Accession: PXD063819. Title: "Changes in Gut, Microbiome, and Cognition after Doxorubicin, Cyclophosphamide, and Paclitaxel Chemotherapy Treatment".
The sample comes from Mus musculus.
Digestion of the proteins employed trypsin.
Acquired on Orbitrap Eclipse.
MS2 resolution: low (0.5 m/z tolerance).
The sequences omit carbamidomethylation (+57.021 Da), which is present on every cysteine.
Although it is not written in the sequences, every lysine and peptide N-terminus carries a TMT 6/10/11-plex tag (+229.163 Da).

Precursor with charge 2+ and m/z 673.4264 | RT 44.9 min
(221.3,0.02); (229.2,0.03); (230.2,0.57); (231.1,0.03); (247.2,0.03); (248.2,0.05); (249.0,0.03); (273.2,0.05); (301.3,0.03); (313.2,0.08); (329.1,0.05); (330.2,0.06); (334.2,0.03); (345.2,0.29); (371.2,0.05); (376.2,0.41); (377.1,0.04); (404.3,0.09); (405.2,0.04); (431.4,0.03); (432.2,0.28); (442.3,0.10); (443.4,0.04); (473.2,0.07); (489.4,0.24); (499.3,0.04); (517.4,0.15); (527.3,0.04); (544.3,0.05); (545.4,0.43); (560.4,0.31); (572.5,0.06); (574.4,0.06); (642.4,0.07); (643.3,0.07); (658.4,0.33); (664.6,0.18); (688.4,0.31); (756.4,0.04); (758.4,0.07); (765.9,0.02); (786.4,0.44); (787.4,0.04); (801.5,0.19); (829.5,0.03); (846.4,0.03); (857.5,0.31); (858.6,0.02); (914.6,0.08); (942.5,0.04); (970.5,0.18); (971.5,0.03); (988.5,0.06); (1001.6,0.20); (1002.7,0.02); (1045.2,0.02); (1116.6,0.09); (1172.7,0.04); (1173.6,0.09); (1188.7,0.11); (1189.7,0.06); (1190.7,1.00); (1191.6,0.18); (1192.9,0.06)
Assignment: DSLLQALK, probability 0.99
PTMs: only the fixed ones | Chemical formula: C55[13C]8H110N12[15N]2O17 | Calculated monoisotopic mass: 1344.8382 Da
Peak annotations: 376.2 is y1, 489.4 is y2, 560.4 is y3, 688.4 is y4, 801.5 is y5, 914.6 is y6, 1001.6 is y7, 345.2 is b1, 432.2 is b2, 545.4 is b3, 658.4 is b4, 786.4 is b5, 857.5 is b6, 970.5 is b7, 527.3 is b3-H2O, 404.3 is a2, 517.4 is a3, 829.5 is a6, 942.5 is a7, 664.6 is parent-H2O^2+, 377.1 is y1 isotope, 787.4 is b5 isotope, 858.6 is b6 isotope, 971.5 is b7 isotope, 1002.7 is y7 isotope